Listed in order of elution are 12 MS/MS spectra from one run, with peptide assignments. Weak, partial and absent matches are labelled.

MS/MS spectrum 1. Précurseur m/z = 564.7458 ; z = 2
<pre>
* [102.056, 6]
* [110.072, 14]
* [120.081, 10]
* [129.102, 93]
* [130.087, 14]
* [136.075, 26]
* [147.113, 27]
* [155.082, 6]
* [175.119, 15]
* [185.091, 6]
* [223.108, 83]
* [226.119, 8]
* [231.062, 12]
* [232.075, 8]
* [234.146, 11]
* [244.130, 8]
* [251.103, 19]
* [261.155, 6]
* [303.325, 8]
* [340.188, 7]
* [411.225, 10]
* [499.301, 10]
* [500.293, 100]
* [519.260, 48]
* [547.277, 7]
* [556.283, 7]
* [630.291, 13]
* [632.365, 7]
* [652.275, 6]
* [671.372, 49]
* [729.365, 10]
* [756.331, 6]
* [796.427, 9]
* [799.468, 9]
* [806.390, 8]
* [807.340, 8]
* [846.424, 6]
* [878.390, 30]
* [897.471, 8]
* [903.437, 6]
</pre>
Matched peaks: [(147.113, "y1 +K"), (234.146, "y2 +S"), (519.260, "y5 +PGM"), (807.340, "y7 +C[+57.0215]Q"), (878.390, "y8 +A"), (251.103, "b2 +SY"), (129.102, "y1-H2O"), (130.087, "y1-NH3"), (630.291, "y6-NH3"), (223.108, "a2"), (136.075, "imm(Y)")]
Match: SYAC[+57.0215]QPGMSK
Estimated confidence: 99%
Competing matches: none
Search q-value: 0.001
Order not shown by the fragments: S1-Y2, C4-Q5, P6-M8

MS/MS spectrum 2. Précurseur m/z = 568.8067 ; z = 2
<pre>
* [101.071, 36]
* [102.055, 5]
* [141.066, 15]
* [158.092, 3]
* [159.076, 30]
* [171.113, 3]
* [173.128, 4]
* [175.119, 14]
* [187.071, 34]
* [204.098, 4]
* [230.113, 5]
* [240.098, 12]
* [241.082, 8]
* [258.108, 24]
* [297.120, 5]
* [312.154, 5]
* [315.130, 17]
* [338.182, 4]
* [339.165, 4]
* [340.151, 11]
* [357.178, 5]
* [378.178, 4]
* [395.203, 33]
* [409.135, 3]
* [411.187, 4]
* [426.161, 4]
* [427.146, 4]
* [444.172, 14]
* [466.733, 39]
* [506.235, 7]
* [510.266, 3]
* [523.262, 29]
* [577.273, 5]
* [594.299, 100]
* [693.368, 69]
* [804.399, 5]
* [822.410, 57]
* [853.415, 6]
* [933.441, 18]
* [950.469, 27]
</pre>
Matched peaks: [(510.266, "y4"), (853.415, "y8"), (171.113, "b2 +LG"), (395.203, "y3-H2O"), (102.055, "imm(E)")]
Match: LGLGTANPHEK
Estimated confidence: 40%
Competing matches: none of these - 60%

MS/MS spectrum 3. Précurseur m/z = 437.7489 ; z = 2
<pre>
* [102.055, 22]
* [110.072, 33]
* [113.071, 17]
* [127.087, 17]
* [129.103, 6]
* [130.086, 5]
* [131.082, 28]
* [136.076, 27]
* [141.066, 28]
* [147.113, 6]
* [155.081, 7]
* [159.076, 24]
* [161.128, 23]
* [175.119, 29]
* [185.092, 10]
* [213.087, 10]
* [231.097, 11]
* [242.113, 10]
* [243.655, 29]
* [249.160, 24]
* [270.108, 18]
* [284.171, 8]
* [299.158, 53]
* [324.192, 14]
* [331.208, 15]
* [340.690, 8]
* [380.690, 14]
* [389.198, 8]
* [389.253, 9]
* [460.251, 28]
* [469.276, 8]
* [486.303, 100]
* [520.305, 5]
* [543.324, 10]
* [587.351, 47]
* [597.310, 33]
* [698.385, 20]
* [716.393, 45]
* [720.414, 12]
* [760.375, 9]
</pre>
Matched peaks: [(147.113, "y1 +K"), (284.171, "y2 +H"), (720.414, "y6"), (155.081, "b2 +GP"), (242.113, "b3 +S"), (129.103, "y1-H2O"), (130.086, "y1-NH3"), (127.087, "a2"), (110.072, "imm(H)")]
Match: GPSIVHHK
Estimated confidence: 75%
Competing matches: none of these - 25%

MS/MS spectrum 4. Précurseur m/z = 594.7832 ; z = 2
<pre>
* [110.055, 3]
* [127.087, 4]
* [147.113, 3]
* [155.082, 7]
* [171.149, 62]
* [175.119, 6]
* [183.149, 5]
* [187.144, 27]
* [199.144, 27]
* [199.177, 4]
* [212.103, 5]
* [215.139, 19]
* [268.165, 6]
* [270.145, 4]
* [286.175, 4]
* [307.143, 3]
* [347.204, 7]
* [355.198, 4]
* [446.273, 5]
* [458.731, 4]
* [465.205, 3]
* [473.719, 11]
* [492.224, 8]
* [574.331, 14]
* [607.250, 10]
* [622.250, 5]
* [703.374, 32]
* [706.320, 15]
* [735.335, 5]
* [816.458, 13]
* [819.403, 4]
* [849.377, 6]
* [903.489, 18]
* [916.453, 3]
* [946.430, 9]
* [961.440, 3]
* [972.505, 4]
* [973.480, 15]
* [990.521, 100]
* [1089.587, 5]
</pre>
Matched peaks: [(147.113, "y1 +K"), (622.250, "y5"), (735.335, "y6 +L"), (849.377, "y7 +N"), (946.430, "y8 +P"), (473.719, "y8^2"), (465.205, "y8-NH3^2"), (215.139, "a2")]
Match: EIPNLGC[+57.0215]EEK
Estimated confidence: 90%
Competing matches: none
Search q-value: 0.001
Order not shown by the fragments: E1-I2, G6-E9

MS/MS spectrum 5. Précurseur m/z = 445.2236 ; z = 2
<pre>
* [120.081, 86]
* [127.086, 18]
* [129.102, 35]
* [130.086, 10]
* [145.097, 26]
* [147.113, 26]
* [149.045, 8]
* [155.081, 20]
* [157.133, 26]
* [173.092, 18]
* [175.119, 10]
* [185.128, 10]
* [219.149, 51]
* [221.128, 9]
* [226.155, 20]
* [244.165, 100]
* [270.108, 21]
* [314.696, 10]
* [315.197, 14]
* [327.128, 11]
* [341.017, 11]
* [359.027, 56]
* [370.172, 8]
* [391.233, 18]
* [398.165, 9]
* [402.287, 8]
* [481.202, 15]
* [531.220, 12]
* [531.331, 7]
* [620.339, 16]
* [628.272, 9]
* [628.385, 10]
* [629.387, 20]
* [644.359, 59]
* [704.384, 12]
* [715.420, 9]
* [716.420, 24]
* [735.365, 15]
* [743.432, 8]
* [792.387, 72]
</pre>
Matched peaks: [(147.113, "y1 +K"), (244.165, "y2 +P"), (391.233, "y3 +F"), (620.339, "y6 +GAT"), (735.365, "y7 +D"), (792.387, "y8 +G"), (155.081, "b2 +PG"), (270.108, "b3 +D"), (327.128, "b4 +G"), (398.165, "b5 +A"), (129.102, "y1-H2O"), (130.086, "y1-NH3"), (226.155, "y2-H2O"), (481.202, "b6-H2O"), (628.272, "b7-H2O"), (127.086, "a2"), (370.172, "a5"), (145.097, "AT-CO internal"), (173.092, "AT internal"), (120.081, "imm(F)")]
Match: PGDGATFPK
Estimated confidence: 99%
Competing matches: none
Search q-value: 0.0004
Order not shown by the fragments: none

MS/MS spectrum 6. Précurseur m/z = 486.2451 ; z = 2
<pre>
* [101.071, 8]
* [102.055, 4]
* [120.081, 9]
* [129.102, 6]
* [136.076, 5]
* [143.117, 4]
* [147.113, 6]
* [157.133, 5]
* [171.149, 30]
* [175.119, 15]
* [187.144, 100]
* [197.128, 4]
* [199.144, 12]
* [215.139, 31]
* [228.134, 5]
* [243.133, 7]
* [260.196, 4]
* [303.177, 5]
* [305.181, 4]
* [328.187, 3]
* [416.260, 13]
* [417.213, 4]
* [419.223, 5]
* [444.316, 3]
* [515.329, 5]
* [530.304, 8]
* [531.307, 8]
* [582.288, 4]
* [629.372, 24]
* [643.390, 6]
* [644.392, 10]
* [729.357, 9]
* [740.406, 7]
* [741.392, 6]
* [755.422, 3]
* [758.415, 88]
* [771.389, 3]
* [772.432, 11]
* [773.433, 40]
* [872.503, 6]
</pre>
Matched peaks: [(147.113, "y1 +K"), (305.181, "y3 +TG"), (419.223, "y4 +N"), (582.288, "y5 +Y"), (729.357, "y6 +F"), (243.133, "b2 +LE"), (129.102, "y1-H2O"), (215.139, "a2"), (102.055, "imm(E)"), (120.081, "imm(F)"), (136.076, "imm(Y)")]
Match: LEFYNTGK
Estimated confidence: 85%
Competing matches: none of these - 15%
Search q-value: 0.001
Order not shown by the fragments: L1-E2, T6-G7

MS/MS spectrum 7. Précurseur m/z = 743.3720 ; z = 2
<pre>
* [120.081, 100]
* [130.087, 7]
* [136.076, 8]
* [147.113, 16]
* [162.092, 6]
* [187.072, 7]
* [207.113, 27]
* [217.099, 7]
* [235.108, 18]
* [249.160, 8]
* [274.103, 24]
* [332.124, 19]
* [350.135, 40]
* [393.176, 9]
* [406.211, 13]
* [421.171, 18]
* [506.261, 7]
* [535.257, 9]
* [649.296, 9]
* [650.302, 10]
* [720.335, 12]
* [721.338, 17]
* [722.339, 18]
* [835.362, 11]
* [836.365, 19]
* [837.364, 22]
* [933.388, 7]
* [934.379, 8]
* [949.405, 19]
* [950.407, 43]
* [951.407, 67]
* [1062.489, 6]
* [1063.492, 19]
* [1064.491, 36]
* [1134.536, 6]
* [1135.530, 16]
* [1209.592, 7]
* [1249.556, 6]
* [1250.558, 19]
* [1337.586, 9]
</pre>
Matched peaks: [(147.113, "y1 +K"), (1209.592, "y13"), (720.335, "b8"), (130.087, "y1-NH3"), (1134.536, "y12-H2O"), (1135.530, "y12-NH3"), (249.160, "a2"), (120.081, "imm(F)"), (136.076, "imm(Y)")]
Match: LYGGSANGSNAVTFK
Estimated confidence: 50%
Competing matches: none of these - 50%

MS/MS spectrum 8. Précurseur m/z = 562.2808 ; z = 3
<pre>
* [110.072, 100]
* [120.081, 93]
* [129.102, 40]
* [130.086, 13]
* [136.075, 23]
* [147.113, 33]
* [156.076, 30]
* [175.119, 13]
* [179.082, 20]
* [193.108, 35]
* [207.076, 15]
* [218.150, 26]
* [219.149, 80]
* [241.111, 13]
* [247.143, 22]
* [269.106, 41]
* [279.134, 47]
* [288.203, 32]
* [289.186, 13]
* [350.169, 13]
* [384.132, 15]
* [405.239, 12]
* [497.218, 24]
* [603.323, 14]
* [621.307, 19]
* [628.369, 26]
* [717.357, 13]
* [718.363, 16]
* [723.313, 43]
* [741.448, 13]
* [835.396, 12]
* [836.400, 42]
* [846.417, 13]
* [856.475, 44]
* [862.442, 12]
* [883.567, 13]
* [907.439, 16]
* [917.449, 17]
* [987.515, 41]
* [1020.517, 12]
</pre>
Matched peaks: [(156.076, "y1 +H"), (621.307, "y5"), (862.442, "y7 +IQ"), (1020.517, "y9 +SA"), (247.143, "b2 +FV"), (219.149, "a2"), (110.072, "imm(H)"), (120.081, "imm(F)")]
Match: FVTSTESAIQHINTH
Estimated confidence: 75%
Competing matches: none of these - 25%

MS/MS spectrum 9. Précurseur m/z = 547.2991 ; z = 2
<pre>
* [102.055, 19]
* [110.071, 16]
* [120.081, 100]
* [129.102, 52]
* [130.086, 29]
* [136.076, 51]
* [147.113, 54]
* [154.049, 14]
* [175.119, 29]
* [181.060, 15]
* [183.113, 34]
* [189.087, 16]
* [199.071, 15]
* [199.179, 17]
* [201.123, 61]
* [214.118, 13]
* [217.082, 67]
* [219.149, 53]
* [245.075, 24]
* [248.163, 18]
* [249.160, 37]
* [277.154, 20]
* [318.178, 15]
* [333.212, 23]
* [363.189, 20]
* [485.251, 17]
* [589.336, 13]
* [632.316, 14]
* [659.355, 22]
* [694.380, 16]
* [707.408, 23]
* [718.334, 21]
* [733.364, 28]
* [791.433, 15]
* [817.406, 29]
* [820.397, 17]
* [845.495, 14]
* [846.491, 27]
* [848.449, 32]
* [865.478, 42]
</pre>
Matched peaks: [(147.113, "y1 +K"), (333.212, "y3 +SV"), (707.408, "y6 +NFI"), (865.478, "y8 +SA"), (129.102, "y1-H2O"), (130.086, "y1-NH3"), (848.449, "y8-NH3"), (102.055, "a1"), (201.123, "a2"), (120.081, "imm(F)")]
Match: EVSANFISVK
Estimated confidence: 75%
Competing matches: none of these - 25%

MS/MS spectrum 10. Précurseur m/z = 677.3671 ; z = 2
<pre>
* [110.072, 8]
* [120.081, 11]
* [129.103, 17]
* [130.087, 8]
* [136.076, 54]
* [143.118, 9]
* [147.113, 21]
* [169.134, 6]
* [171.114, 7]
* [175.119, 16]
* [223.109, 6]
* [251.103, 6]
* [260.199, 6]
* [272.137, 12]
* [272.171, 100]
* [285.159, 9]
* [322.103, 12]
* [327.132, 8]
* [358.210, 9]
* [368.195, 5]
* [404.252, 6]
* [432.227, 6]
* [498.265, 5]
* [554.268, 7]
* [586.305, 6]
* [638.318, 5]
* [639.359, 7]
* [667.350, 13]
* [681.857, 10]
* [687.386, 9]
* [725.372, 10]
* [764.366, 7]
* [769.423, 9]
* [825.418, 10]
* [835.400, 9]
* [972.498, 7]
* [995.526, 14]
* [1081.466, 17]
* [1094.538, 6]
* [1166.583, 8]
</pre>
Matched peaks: [(147.113, "y1 +K"), (260.199, "y2 +L"), (404.252, "y4 +GS"), (687.386, "y6 +PW"), (272.137, "b2 +RD"), (554.268, "b5 +PAN"), (667.350, "b6 +L"), (1094.538, "b10"), (129.103, "y1-H2O"), (130.087, "y1-NH3"), (639.359, "a6")]
Match: RDPANLPWGSLK
Estimated confidence: 99%
Competing matches: none
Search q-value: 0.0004
Order not shown by the fragments: R1-D2, P3-N5, P7-W8, G9-S10

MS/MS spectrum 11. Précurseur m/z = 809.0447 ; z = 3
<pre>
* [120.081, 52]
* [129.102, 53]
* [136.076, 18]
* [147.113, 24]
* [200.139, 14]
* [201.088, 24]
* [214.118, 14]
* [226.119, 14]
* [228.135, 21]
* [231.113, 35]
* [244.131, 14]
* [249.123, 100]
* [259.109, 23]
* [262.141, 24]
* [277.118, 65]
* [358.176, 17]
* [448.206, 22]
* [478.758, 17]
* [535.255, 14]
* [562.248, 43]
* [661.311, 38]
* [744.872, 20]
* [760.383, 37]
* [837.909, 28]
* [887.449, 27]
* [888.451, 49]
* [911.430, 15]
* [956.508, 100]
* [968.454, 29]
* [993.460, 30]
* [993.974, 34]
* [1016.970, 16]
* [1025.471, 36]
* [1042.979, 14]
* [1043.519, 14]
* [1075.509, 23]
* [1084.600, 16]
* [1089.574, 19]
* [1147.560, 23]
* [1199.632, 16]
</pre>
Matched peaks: [(147.113, "y1 +K"), (262.141, "y2 +D"), (448.206, "y4 +GE"), (562.248, "y5 +N"), (661.311, "y6 +V"), (760.383, "y7 +V"), (956.508, "y9 +PV"), (478.758, "y9^2"), (1084.600, "y10 +K"), (1199.632, "y11 +D"), (744.872, "y13^2 +AW[+31.9898]"), (837.909, "y14^2 +W"), (911.430, "y15^2 +M[+15.9949]"), (968.454, "y16^2 +N"), (1025.471, "y17^2 +N"), (277.118, "b2 +EF"), (129.102, "y1-H2O"), (244.131, "y2-H2O"), (1016.970, "y17-NH3^2"), (259.109, "b2-H2O"), (358.176, "b3-H2O"), (249.123, "a2"), (214.118, "VN internal"), (120.081, "imm(F)")]
Match: EFVNNM[+15.9949]WAW[+31.9898]DKPVVVNGEDK
Estimated confidence: 80%
Competing matches: EFVNNM[+15.9949]W[+31.9898]AWDKPVVVNGEDK - 10%; none of these - 10%
These differ only in where the modification sits.

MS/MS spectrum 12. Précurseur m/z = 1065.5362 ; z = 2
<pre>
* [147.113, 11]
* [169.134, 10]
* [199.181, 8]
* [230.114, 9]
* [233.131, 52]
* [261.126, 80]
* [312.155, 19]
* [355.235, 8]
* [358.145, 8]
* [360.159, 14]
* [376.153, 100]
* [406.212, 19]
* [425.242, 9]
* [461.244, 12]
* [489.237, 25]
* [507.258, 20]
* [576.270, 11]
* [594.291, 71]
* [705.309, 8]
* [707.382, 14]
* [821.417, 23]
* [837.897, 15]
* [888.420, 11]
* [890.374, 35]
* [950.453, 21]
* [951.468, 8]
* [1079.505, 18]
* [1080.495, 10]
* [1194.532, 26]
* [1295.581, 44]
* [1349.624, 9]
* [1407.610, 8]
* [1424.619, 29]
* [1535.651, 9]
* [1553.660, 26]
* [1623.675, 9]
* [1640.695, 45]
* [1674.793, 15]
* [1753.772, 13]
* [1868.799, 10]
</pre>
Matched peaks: [(147.113, "y1 +K"), (890.374, "y8"), (1349.624, "y12"), (1674.793, "y15 +PID"), (837.897, "y15^2"), (888.420, "y16^2 +T"), (355.235, "b3 +LLQ"), (199.181, "a2")]
Match: LLQTPIDMSLKPN[+0.9840]DAESEK
Estimated confidence: 60%
Competing matches: none of these - 40%

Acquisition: Proteolysis: trypsin. The spectra were recorded with HCD fragmentation.